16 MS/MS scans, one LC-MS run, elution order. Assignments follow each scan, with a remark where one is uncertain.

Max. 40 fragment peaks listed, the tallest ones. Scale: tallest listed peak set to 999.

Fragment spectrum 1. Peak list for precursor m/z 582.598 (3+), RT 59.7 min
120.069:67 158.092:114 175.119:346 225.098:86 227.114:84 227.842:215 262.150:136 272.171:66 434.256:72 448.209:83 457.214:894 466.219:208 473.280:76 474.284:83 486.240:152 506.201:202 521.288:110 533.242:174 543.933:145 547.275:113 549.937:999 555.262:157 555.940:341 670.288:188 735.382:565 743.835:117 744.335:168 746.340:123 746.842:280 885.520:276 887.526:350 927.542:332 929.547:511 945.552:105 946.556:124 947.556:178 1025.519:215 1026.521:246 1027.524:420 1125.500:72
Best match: (+304.21)-ESVDSRDS(+79.97)SHSR (prob. 95%); or (+304.21)-ESVDSRDSS(+79.97)HSR (prob. 5%)
The site of the modification is ambiguous.
Molecular formula: C59[13C]7H110N21[15N]2O30P | Share of listed intensity explained: 45%
Peak labels, assuming the first:
- 158.092: y1-NH3+
- 175.119: y1+
- 225.098: SH internal
- 262.150: y2+
- 434.256: b1+
- 457.214: y8-H3PO4++
- 486.240: y4+
- 506.201: y8++
- 521.288: b2+
- 547.275: b7++
- 549.937: parent-H3PO4+++
- 555.262: y5-H3PO4+
- 670.288: y6-H3PO4+
- 735.382: b4+

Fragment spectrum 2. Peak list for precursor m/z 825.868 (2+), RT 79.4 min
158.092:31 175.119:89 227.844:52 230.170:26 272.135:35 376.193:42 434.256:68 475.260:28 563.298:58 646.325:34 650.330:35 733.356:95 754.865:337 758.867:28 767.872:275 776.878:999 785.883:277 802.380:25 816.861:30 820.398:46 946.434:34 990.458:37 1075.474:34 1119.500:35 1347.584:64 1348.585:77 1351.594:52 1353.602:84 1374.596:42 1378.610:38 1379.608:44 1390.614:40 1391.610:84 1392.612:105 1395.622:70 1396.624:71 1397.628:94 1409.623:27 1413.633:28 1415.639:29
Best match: (+304.21)-EESTS(+79.97)SGNVSNR (prob. 90%); or (+304.21)-EEST(+79.97)SSGNVSNR (prob. 5%)
The site of the modification is ambiguous.
Molecular formula: C55[13C]7H105N18[15N]2O30P | Share of listed intensity explained: 46% | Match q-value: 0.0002
Peak labels, assuming the first:
- 158.092: y1-NH3+
- 175.119: y1+
- 272.135: y2-NH3+
- 376.193: y3+
- 434.256: b1+
- 475.260: y4+
- 563.298: b2+
- 646.325: y6+
- 650.330: b3+
- 733.356: y7+
- 776.878: parent-H3PO4++
- 802.380: y8-H3PO4+
- 816.861: parent-H2O++
- 820.398: b5-H3PO4+
- 990.458: y10-H3PO4+
- 1119.500: y11-H3PO4+

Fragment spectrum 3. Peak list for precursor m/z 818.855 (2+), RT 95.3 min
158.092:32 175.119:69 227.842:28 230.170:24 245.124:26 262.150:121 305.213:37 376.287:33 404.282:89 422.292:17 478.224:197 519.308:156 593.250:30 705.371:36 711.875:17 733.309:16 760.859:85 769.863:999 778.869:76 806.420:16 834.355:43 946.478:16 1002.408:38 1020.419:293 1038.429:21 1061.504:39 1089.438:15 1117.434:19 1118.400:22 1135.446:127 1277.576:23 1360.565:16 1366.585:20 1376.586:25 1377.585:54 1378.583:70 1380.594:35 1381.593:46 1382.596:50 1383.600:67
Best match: (+304.21)-VDGETAS(+79.97)DSESR (prob. 98%)
Molecular formula: C55[13C]7H103N16[15N]2O31P | Share of listed intensity explained: 77% | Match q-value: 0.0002
Peak labels:
- 158.092: y1-NH3+
- 175.119: y1+
- 245.124: y2-NH3+
- 262.150: y2+
- 305.213: whole tag
- 376.287: a1+
- 404.282: b1+
- 478.224: y4+
- 519.308: b2+
- 593.250: y5+
- 705.371: b4+
- 733.309: y7-H3PO4+
- 769.863: parent-H3PO4++
- 806.420: b5+
- 834.355: y8-H3PO4+
- 946.478: b7-H3PO4+
- 1020.419: y10-H3PO4+
- 1061.504: b8-H3PO4+
- 1118.400: y10+
- 1135.446: y11-H3PO4+
- 1277.576: b10-H3PO4+

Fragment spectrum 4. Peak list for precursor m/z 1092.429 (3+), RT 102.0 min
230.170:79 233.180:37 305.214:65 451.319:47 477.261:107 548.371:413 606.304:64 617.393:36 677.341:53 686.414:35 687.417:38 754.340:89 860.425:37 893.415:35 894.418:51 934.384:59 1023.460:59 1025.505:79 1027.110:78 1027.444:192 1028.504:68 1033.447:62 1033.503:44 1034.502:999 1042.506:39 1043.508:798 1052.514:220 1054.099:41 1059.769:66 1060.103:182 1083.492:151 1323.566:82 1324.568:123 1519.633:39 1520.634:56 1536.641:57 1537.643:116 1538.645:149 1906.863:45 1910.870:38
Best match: (+304.21)-TESGC(+57.02)DAEGRAS(+79.97)PAEGSAGS(+79.97)PGSPTC(+57.02)C(+57.02)R (prob. 20%); or (+304.21)-TES(+79.97)GC(+57.02)DAEGRASPAEGSAGS(+79.97)PGSPTC(+57.02)C(+57.02)R (prob. 20%); or (+304.21)-T(+79.97)ESGC(+57.02)DAEGRASPAEGSAGS(+79.97)PGSPTC(+57.02)C(+57.02)R (prob. 10%); or anything else (prob. 50%)
The site of the modification is ambiguous.
Peak labels, assuming the first:
- 305.214: whole tag
- 754.340: b12-H3PO4++
- 934.384: y8+
- 1059.769: parent-H3PO4+++
- 1060.103: parent-H3PO4+++ M+1

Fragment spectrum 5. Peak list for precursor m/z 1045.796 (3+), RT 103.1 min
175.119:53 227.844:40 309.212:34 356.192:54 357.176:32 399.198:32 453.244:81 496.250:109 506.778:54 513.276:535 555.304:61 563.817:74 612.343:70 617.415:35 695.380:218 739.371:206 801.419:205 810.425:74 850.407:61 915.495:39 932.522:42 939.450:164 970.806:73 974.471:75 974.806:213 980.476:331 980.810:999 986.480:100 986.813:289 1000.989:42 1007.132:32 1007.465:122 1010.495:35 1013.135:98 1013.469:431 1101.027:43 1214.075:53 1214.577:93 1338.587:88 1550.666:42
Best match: (+304.21)-RREEGPPPPS(+79.97)PDGASS(+79.97)DAEPEPPSGR (prob. 50%); or (+304.21)-RREEGPPPPS(+79.97)PDGAS(+79.97)SDAEPEPPSGR (prob. 40%)
The site of the modification is ambiguous.
Peak labels, assuming the first:
- 175.119: y1+
- 309.212: b2++
- 399.198: y4-NH3+
- 496.250: y5-NH3+
- 506.778: b6-NH3++
- 513.276: y5+
- 555.304: b7-NH3++
- 563.817: b7++
- 612.343: b8++
- 617.415: b2+
- 695.380: b10-H3PO4++
- 739.371: y7+
- 801.419: b12-H3PO4++
- 850.407: b12++
- 915.495: b5-NH3+
- 932.522: b5+
- 939.450: y9+
- 1013.135: parent-H3PO4+++
- 1338.587: y14-H3PO4+
- 1550.666: y16-H3PO4+

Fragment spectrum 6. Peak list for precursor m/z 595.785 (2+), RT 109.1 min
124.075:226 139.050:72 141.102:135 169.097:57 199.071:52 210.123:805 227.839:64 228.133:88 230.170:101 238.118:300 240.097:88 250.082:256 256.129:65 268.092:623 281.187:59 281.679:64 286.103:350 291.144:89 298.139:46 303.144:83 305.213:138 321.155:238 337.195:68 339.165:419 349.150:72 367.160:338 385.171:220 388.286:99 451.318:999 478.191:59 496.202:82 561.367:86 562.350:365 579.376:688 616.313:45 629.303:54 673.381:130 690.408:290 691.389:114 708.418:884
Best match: (+42.01)-SS(+79.97)SVEQK(+304.21) (prob. 45%); or (+42.01)-SSS(+79.97)VEQK(+304.21) (prob. 30%); or (+42.01)-S(+79.97)SSVEQK(+304.21) (prob. 25%)
The site of the modification is ambiguous.
Peak labels, assuming the first:
- 199.071: b2-H3PO4+
- 286.103: b3-H3PO4+
- 305.213: whole tag
- 385.171: b4-H3PO4+
- 451.318: y1+
- 561.367: y2-H2O+
- 562.350: y2-NH3+
- 579.376: y2+
- 690.408: y3-H2O+
- 691.389: y3-NH3+
- 708.418: y3+

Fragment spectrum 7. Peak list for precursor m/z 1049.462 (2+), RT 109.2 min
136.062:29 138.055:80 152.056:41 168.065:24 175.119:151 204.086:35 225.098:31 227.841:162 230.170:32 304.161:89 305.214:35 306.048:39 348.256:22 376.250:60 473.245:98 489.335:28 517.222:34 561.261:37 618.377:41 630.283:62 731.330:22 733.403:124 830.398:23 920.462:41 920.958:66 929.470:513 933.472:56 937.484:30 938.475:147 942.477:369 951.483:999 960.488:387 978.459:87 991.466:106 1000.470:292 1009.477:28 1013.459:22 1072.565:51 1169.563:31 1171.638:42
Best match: (+304.21)-ALEDRNS(+79.97)VTS(+79.97)QEER (prob. 90%); or (+304.21)-ALEDRNS(+79.97)VT(+79.97)SQEER (prob. 5%)
The site of the modification is ambiguous.
Molecular formula: C72[13C]7H135N23[15N]2O37P2 | Share of listed intensity explained: 24%
Peak labels, assuming the first:
- 175.119: y1+
- 304.161: y2+
- 305.214: whole tag
- 348.256: a1+
- 376.250: b1+
- 489.335: b2+
- 561.261: y4+
- 618.377: b3+
- 630.283: y5-H3PO4+
- 731.330: y6-H3PO4+
- 733.403: b4+
- 830.398: y7-H3PO4+
- 1000.470: parent-H3PO4++
- 1072.565: b7-H3PO4+
- 1171.638: b8-H3PO4+

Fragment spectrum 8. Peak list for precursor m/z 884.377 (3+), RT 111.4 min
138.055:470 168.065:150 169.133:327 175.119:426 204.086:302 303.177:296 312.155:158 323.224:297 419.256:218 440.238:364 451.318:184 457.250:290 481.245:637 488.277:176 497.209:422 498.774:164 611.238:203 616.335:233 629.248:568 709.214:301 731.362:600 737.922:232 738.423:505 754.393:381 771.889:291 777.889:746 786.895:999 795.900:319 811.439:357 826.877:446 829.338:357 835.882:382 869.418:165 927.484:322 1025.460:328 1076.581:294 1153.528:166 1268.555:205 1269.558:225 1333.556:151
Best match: (+304.21)-NS(+79.97)QDIT(+79.97)PVDNSM(+15.99)DSNIHQR (prob. 95%)
Molecular formula: C94[13C]7H166N30[15N]2O45P2S | Share of listed intensity explained: 31% | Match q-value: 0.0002
Peak labels:
- 175.119: y1+
- 303.177: y2+
- 312.155: PVD internal
- 419.256: b1+
- 440.238: y3+
- 488.277: b2-H3PO4+
- 616.335: b3-H3PO4+
- 731.362: b4-H3PO4+
- 754.393: y6+
- 829.338: b4+
- 869.418: y7+
- 1025.460: b6-H3PO4+
- 1153.528: y10-CH4SO+
- 1268.555: y11-CH4SO+
- 1269.558: y11-CH4SO+ M+1

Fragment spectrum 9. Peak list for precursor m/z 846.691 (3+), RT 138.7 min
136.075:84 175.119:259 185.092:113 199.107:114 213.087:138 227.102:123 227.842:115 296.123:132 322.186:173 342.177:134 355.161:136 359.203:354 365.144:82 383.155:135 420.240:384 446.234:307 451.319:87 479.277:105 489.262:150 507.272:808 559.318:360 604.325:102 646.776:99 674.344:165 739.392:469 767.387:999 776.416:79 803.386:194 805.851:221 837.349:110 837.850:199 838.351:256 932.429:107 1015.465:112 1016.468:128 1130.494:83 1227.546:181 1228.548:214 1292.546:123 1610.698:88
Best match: (+304.21)-DSPYPESS(+79.97)PDM(+15.99)EEDLSPSR (prob. 70%); or (+304.21)-DSPYPES(+79.97)SPDM(+15.99)EEDLSPSR (prob. 25%)
The site of the modification is ambiguous.
Peak labels, assuming the first:
- 136.075: immonium Y
- 175.119: y1+
- 185.092: SP internal
- 199.107: PE-CO internal
- 213.087: PD internal
- 227.102: PE internal
- 342.177: y3-NH3+
- 359.203: y3+
- 420.240: b1+
- 446.234: y4+
- 479.277: a2+
- 489.262: b2-H2O+
- 507.272: b2+
- 559.318: y5+
- 604.325: b3+
- 674.344: y6+
- 739.392: a4+
- 767.387: b4+
- 803.386: y7+
- 837.349: y15-H3PO4++
- 837.850: y15-H3PO4++ M+1
- 838.351: y15-H3PO4++ M+2
- 932.429: y8+
- 1015.465: y9-CH4SO+
- 1016.468: y9-CH4SO+ M+1
- 1130.494: y10-CH4SO+
- 1227.546: y11-CH4SO+
- 1228.548: y11-CH4SO+ M+1

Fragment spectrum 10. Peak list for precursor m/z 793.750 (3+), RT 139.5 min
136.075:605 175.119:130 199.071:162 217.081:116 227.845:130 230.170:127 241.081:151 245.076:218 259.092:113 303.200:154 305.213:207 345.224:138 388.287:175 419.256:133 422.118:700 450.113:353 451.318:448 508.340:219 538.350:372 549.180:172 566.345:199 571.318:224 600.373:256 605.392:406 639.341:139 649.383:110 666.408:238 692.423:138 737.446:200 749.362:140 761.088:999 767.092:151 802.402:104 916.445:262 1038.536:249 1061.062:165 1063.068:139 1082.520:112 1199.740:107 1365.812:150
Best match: (+304.21)-NYGYNPS(+79.97)PVK(+304.21)PEGLR (prob. 99%)
Molecular formula: C92[13C]14H166N23[15N]4O32P | Share of listed intensity explained: 38% | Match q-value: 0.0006
Peak labels:
- 136.075: immonium Y
- 175.119: y1+
- 305.213: whole tag
- 345.224: y3+
- 419.256: b1+
- 571.318: y5+
- 600.373: y8++
- 639.341: b3+
- 761.088: parent-H3PO4+++
- 802.402: b4+
- 916.445: b5+
- 1082.520: b7-H3PO4+
- 1199.740: y8+
- 1365.812: y10-H3PO4+

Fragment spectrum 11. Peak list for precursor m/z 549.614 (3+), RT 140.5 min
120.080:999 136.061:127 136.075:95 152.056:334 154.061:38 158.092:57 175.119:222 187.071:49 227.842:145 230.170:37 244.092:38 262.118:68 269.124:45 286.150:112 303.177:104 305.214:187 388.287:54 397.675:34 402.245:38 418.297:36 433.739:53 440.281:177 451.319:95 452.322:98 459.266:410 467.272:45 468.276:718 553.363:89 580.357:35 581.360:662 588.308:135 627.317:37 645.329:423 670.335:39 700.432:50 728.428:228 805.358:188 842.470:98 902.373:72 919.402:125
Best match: (+304.21)-YLFNC(+57.02)GEGVQR (prob. 99%)
Molecular formula: C66[13C]7H112N18[15N]2O21S | Share of listed intensity explained: 82% | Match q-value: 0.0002
Peak labels:
- 120.080: immonium F
- 136.075: immonium Y
- 158.092: y1-NH3+
- 175.119: y1+
- 187.071: GE internal
- 244.092: GEG internal
- 262.118: FN internal
- 286.150: y2-NH3+
- 303.177: y2+
- 305.214: whole tag
- 402.245: y3+
- 440.281: a1+
- 459.266: y4+
- 468.276: b1+
- 553.363: a2+
- 581.360: b2+
- 588.308: y5+
- 627.317: y6-H2O+
- 645.329: y6+
- 700.432: a3+
- 728.428: b3+
- 805.358: y7+
- 842.470: b4+
- 902.373: y8-NH3+
- 919.402: y8+

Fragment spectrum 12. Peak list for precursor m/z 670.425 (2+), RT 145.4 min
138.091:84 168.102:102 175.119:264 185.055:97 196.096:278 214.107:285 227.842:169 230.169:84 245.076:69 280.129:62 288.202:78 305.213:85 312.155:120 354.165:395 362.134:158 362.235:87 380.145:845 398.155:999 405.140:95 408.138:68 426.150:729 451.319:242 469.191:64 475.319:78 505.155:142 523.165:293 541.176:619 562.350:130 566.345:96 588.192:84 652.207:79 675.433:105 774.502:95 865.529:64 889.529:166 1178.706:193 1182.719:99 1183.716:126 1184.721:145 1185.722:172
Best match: (+304.21)-GLSLVDK(+304.21) (prob. 90%)
Molecular formula: C48[13C]14H108N10[15N]4O17 | Share of listed intensity explained: 14% | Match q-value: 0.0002
Peak labels:
- 305.213: whole tag
- 362.235: b1+
- 451.319: y1+
- 475.319: b2+
- 562.350: b3+
- 566.345: y2+
- 675.433: b4+
- 774.502: b5+
- 865.529: y5+
- 889.529: b6+

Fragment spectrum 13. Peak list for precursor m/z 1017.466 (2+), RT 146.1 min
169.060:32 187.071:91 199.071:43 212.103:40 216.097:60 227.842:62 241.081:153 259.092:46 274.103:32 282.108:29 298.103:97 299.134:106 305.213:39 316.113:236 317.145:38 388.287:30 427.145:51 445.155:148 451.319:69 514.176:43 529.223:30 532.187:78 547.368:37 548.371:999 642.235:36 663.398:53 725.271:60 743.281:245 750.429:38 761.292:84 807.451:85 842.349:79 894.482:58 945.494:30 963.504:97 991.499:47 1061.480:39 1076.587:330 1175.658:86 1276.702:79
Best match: (+42.01)-SEGESQTVLS(+79.97)SGSDPK(+304.21) (prob. 98%)
Molecular formula: C74[13C]7H134N19[15N]2O37P | Share of listed intensity explained: 90% | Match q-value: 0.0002
Peak labels:
- 169.060: EG-H2O internal
- 187.071: EG internal
- 216.097: SQ internal
- 241.081: b2-H2O+
- 259.092: b2+
- 274.103: GES internal
- 298.103: b3-H2O+
- 299.134: SQT-H2O internal
- 305.213: whole tag
- 316.113: b3+
- 317.145: SQT internal
- 427.145: b4-H2O+
- 445.155: b4+
- 451.319: y1+
- 514.176: b5-H2O+
- 532.187: b5+
- 548.371: y2+
- 642.235: b6-H2O+
- 663.398: y3+
- 743.281: b7-H2O+
- 750.429: y4+
- 761.292: b7+
- 807.451: y5+
- 842.349: b8-H2O+
- 894.482: y6+
- 963.504: y7-H3PO4+
- 1061.480: y7+
- 1076.587: y8-H3PO4+
- 1175.658: y9-H3PO4+
- 1276.702: y10-H3PO4+

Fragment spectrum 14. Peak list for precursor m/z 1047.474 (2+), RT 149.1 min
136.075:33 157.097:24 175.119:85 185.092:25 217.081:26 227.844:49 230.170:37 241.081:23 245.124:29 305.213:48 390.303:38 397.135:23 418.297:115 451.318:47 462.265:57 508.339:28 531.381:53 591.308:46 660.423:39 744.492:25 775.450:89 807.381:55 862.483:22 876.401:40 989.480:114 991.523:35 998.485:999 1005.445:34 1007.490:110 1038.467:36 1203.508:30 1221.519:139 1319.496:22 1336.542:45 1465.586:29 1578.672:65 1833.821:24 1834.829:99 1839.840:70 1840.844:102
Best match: (+304.21)-LLEDSEES(+79.97)SEETVSR (prob. 95%)
Molecular formula: C76[13C]7H138N19[15N]2O39P | Share of listed intensity explained: 71% | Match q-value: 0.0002
Peak labels:
- 175.119: y1+
- 217.081: SE internal
- 245.124: y2-NH3+
- 305.213: whole tag
- 390.303: a1+
- 418.297: b1+
- 462.265: y4+
- 531.381: b2+
- 591.308: y5+
- 660.423: b3+
- 775.450: b4+
- 807.381: y7+
- 862.483: b5+
- 876.401: y8-H3PO4+
- 991.523: b6+
- 998.485: parent-H3PO4++
- 1005.445: y9-H3PO4+
- 1038.467: parent-H2O++
- 1221.519: y11-H3PO4+
- 1319.496: y11+
- 1336.542: y12-H3PO4+
- 1465.586: y13-H3PO4+
- 1578.672: y14-H3PO4+

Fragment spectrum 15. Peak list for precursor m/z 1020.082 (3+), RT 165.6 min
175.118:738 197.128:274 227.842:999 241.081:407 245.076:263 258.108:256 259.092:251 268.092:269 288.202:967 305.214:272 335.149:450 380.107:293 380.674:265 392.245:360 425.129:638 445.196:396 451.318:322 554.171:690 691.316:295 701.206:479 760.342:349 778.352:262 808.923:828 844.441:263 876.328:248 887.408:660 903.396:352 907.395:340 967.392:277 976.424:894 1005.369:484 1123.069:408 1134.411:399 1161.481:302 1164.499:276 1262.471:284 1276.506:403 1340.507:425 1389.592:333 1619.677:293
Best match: (+304.21)-SSS(+79.97)DDEEQLTELDEEM(+15.99)ENEIC(+57.02)R (prob. 55%); or (+304.21)-SS(+79.97)SDDEEQLTELDEEM(+15.99)ENEIC(+57.02)R (prob. 35%)
The site of the modification is ambiguous.
Peak labels, assuming the first:
- 175.118: y1+
- 305.214: whole tag
- 335.149: y2+
- 392.245: b1+
- 691.316: y5+
- 778.352: b5-H3PO4+
- 876.328: b5+
- 903.396: y7-CH4SO+
- 907.395: b6-H3PO4+
- 967.392: y7+
- 1005.369: b6+
- 1134.411: b7+
- 1161.481: y9-CH4SO+
- 1164.499: b8-H3PO4+
- 1262.471: b8+
- 1276.506: y10-CH4SO+
- 1340.507: y10+
- 1389.592: y11-CH4SO+
- 1619.677: y13-CH4SO+

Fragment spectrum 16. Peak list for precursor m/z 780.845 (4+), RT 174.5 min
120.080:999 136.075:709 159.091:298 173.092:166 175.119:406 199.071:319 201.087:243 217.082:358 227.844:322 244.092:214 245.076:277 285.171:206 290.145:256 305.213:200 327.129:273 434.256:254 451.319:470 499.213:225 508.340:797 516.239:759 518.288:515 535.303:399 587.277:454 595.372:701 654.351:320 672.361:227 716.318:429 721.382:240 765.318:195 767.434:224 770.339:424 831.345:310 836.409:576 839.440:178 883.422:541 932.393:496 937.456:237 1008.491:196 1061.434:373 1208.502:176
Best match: (+304.21)-GSS(+79.97)PGIQDTLEAEDGAFETDEAPEDR (prob. 70%); or (+304.21)-GS(+79.97)SPGIQDTLEAEDGAFETDEAPEDR (prob. 15%)
The site of the modification is ambiguous.
Peak labels, assuming the first:
- 120.080: immonium F
- 173.092: EA-CO internal
- 175.119: y1+
- 199.071: DT-H2O internal
- 201.087: EA internal
- 217.082: DT internal
- 244.092: QD internal
- 245.076: ED internal
- 290.145: y2+
- 305.213: whole tag
- 499.213: y4-NH3+
- 516.239: y4+
- 518.288: b3-H3PO4+
- 587.277: y5+
- 672.361: b5-H3PO4+
- 716.318: y6+
- 770.339: b5+
- 831.345: y7+
- 883.422: b6+
- 932.393: y8+
- 1061.434: y9+
- 1208.502: y10+

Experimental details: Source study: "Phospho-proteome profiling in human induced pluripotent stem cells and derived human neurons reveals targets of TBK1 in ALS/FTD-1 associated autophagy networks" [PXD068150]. organism=Homo sapiens. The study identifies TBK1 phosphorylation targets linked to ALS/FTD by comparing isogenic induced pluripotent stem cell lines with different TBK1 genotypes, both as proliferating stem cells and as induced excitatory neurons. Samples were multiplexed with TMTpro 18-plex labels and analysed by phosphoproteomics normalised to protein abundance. For digestion, trypsin was used. Fragmentation used: HCD.